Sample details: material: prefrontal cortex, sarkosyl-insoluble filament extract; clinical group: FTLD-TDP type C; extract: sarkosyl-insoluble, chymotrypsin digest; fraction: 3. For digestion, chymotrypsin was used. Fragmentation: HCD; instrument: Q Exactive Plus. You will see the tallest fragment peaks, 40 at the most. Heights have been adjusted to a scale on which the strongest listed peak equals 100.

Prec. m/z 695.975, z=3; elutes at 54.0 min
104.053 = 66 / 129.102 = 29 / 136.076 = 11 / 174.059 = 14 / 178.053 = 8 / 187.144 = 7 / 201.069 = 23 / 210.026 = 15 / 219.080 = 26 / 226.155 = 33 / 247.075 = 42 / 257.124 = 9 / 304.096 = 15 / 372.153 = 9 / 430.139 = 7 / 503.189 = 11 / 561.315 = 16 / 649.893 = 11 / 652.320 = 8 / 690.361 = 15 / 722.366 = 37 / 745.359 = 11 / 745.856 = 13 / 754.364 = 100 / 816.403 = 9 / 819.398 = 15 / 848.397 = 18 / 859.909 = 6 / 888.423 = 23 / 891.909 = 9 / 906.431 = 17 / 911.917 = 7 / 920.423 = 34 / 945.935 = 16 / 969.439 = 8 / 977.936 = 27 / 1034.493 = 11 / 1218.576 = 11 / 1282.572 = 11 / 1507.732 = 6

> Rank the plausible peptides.
MDGSGMPKTM[+15.9949]QSEETRVW
Conf.: 99%
Other possibilities: none close

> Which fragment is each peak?
104.053 [imm M], 219.080 [a_2], 226.155 [internal PK], 247.075 [b_2], 304.096 [b_3], 430.139 [b_5-H2O], 561.315 [y_4], 690.361 [y_5], 722.366 [y_12-CH4SO++], 745.359 [y_12-H2O++], 745.856 [y_12-NH3++], 754.364 [y_12++], 819.398 [y_6], 848.397 [y_14++], 859.909 [y_15-CH4SO++], 888.423 [y_7-H2O], 891.909 [y_15++], 906.431 [y_7], 911.917 [y_16-NH3++], 920.423 [y_16++], 945.935 [y_17-CH4SO++], 977.936 [y_17++], 1034.493 [y_8], 1218.576 [y_10-CH4SO], 1282.572 [y_10], 1507.732 [y_12]

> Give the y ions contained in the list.
y4, y5, y6, y7, y8, y10, y12, y14, y15, y16 and y17.

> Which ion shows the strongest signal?
mz=754.364; ion=y_12++; description=the last 12 residues (PKTMQSEETRVW), charge 2+